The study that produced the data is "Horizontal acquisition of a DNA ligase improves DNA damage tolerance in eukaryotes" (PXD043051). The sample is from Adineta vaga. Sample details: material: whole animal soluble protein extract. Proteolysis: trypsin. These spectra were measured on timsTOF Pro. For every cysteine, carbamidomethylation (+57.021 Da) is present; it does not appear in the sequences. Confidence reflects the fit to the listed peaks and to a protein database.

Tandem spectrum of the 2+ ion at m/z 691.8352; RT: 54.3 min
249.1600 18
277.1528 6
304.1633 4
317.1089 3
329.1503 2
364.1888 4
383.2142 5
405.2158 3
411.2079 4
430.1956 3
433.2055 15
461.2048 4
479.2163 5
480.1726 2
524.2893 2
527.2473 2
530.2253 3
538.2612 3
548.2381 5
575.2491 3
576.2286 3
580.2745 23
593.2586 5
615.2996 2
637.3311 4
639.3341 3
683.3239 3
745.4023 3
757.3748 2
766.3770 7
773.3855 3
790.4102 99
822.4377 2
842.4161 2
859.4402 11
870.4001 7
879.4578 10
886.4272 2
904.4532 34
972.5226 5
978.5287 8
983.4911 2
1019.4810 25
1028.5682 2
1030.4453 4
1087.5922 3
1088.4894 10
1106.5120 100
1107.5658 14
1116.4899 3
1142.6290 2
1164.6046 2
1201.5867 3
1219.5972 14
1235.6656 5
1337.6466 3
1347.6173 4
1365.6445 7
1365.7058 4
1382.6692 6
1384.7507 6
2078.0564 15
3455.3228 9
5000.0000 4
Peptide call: YLSDNPLFEER
Chance of being right: 99%
Modified residues: none; Calculated mass: 1381.6514 Da; Mass error: +3.2 ppm; Cleavages seen: 8 of 10; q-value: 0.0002; Precursor neutral mass: 1381.656 Da; Stretches of unproven order: P6-L7, E10-R11
Ions assigned:
y9: 1106.5120
y6: 790.4102
y7: 904.4532
y8: 1019.4810
y4: 580.2745
a2: 249.1600
y3: 433.2055
y10: 1219.5972
parent: 1382.6692
b2: 277.1528
b5: 593.2586
b4: 479.2163
b4-H2O: 461.2048
y2: 304.1633
b3: 364.1888
parent-NH3^2: 683.3239
y10-H2O: 1201.5867
int(SDN): 317.1089
int(LSDN): 430.1956
b5-H2O: 575.2491
b5-NH3: 576.2286
y6-NH3: 773.3855